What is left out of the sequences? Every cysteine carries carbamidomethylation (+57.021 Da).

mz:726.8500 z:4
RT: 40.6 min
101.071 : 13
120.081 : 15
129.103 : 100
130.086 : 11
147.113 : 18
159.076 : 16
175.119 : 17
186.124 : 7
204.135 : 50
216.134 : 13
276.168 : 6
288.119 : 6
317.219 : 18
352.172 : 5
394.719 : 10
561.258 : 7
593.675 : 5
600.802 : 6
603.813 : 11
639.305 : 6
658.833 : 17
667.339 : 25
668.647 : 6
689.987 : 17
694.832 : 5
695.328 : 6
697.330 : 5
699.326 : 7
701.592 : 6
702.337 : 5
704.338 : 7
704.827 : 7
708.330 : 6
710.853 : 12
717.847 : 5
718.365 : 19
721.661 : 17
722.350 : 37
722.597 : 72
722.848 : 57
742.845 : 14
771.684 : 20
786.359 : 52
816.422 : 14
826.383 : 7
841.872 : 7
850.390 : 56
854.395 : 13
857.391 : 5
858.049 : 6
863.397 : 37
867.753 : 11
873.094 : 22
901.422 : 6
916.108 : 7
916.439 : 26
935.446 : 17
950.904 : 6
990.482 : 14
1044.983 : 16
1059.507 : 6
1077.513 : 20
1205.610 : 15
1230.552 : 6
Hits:
  TGETSRALSSSKQSSSSRDDNMFQIGK (confident)
PTMs: none; Elemental formula: C116H194N38O47S; Error: +1.0 ppm; Backbone bonds with an ion: 17 of 26; Precursor neutral mass: 2903.371 Da; Order taken from the database: T4-A7, S16-D20, N21-M22
Ion assignments: imm Q = 101.071 | imm F = 120.081 | y1-H2O = 129.103 | y1-NH3 = 130.086 | y1 = 147.113 | b2 = 159.076 | y2-H2O = 186.124 | y2 = 204.135 | SK internal = 216.134 | b3 = 288.119 | y3 = 317.219 | b7^2 = 352.172 | b13-NH3^2 = 658.833 | b13^2 = 667.339 | b20^3 = 689.987 | y12^2 = 699.326 | y26^4 = 701.592 | b14-NH3^2 = 702.337 | b14^2 = 710.853 | prec-H2O^4 = 722.350 | prec-NH3^4 = 722.597 | prec-NH3^4 13C = 722.848 | y13^2 = 742.845 | b22^3 = 771.684 | y14^2 = 786.359 | b8 = 816.422 | y15-NH3^2 = 841.872 | y15^2 = 850.390 | b24^3 = 863.397 | y24^3 = 873.094 | y25^3 = 916.108 | b10 = 990.482 | y19^2 = 1044.983 | b11-H2O = 1059.507 | b11 = 1077.513 | b12 = 1205.610 | b23^2 = 1230.552

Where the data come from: The origin of the sample is Homo sapiens. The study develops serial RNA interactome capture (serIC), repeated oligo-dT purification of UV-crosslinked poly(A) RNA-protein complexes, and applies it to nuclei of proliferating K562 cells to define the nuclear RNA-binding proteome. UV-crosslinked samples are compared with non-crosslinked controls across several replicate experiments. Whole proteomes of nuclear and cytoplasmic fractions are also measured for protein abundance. Sample details: strain: K562; material: cytoplasmic fraction; extract: total protein; method: nanoLC-MS/MS Q Exactive Plus, data-dependent. The proteins were cleaved with trypsin. Dissociation method: HCD.